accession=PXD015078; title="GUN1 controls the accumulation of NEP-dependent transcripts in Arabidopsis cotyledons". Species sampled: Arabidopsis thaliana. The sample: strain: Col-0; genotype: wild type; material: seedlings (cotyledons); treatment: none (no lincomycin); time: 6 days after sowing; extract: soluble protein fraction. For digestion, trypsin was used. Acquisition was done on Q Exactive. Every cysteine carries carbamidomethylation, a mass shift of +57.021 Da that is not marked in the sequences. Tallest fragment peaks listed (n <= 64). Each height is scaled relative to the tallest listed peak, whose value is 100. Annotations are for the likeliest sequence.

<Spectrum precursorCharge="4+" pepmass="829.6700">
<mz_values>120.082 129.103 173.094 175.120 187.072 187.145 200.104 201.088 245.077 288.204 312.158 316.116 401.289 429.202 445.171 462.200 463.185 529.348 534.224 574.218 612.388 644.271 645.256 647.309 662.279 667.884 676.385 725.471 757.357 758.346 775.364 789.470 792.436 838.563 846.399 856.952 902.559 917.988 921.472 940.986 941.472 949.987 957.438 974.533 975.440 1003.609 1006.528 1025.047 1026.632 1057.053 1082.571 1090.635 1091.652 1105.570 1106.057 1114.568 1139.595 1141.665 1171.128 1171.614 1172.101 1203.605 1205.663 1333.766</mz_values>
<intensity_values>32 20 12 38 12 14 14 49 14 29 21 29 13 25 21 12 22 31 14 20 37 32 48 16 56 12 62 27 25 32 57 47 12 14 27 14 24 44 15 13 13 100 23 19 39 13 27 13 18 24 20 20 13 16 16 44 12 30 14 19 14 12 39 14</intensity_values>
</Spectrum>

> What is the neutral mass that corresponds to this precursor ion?
Take the m/z, subtract 1.00728, multiply what remains by 4, and you get 3314.651 Da.

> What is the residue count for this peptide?
The peptide is 29 residues long.

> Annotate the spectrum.
175.120	y1
288.204	y2
401.289	y3
529.348	y4
676.385	y5
789.470	y6
902.559	y7
1003.609	y8
1090.635	y9
1205.663	y10
1333.766	y11
792.436	y13++
856.952	y14++
921.472	y15++
949.987	y16++
1006.528	y17++
1057.053	y18++
1114.568	y19++
200.104	b2
462.200	b4
662.279	b6
775.364	b7
846.399	b8
975.440	b9
612.388	y5-CH4SO
725.471	y6-CH4SO
1026.632	y9-CH4SO
1141.665	y10-CH4SO
917.988	y16-CH4SO++
940.986	y16-H2O++
941.472	y16-NH3++
974.533	y17-CH4SO++
1025.047	y18-CH4SO++
1082.571	y19-CH4SO++
1105.570	y19-H2O++
1106.057	y19-NH3++
445.171	b4-NH3
574.218	b5-NH3
644.271	b6-H2O
645.256	b6-NH3
757.357	b7-H2O
758.346	b7-NH3
957.438	b9-H2O
173.094	internal EA-CO
187.072	internal GE
201.088	internal EA
245.077	internal DE
316.116	internal DEA
429.202	internal DEAI
463.185	internal AFDE
120.082	Imm-F

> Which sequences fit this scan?
QAFDEAIAELDTLGEESYKDSTLIM[+15.9949]QLLR
Probability: 0.99

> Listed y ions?
y1, y2, y3, y4, y5, y6, y7, y8, y9, y10, y11, y13, y14, y15, y16, y17, y18 and y19.

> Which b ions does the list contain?
b2, b4, b6, b7, b8 and b9.

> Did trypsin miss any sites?
Count: 1. Location: after K19.

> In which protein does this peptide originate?
14-3-3-like protein GF14 phi (GRF4, P46077), residues 206 to 234; the same sequence is also encoded elsewhere (other genes: 7).